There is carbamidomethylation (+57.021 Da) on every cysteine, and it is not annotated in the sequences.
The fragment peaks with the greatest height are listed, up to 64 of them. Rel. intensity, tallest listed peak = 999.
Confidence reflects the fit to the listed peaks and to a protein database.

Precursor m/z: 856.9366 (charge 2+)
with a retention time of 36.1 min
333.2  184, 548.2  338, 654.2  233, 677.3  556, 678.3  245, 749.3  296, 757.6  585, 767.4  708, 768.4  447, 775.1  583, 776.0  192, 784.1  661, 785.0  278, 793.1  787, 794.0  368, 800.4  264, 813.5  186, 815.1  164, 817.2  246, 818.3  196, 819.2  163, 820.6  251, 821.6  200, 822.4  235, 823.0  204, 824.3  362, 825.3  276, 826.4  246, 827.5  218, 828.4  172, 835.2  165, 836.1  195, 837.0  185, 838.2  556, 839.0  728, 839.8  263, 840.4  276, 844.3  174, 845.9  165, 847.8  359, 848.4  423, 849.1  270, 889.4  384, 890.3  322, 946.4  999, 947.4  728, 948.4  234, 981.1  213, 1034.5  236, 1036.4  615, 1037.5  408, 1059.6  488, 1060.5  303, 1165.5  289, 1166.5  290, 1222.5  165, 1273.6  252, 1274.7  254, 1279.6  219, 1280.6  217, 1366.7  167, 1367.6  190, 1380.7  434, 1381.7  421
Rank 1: KAFSGYLGPDESKWK 0.99
Modified residues: none
Formula: C80H117N19O23
Share of listed intensity explained: 51%
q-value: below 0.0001
Protein: S-formylglutathione hydrolase (Esd, Q9R0P3)
Residues: 186-200
Species: Mus musculus
Ions assigned:
333.2  y2
548.2  y4
677.3  y5
889.4  y7
946.4  y8
1059.6  y9
1222.5  y10
1279.6  y11
1366.7  y12
757.6  y13^2
793.1  y14^2
654.2  b6
767.4  b7
824.3  b8
1036.4  b10
1165.5  b11
1380.7  b13
749.3  b7-H2O
847.8  prec-H2O^2
678.3  y5 M+1
768.4  b7 M+1
947.4  y8 M+1
1037.5  b10 M+1
1060.5  y9 M+1
1280.6  y11 M+1
1381.7  b13 M+1

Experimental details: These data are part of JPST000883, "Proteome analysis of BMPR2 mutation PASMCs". Sampled organism(s): Mus musculus. The sample: material: pulmonary artery smooth muscle cells; treatment: hypoxia. Protease: trypsin. Mass spectrometer: Orbitrap Fusion ETD. Fragment m/z values are accurate only to about 0.5.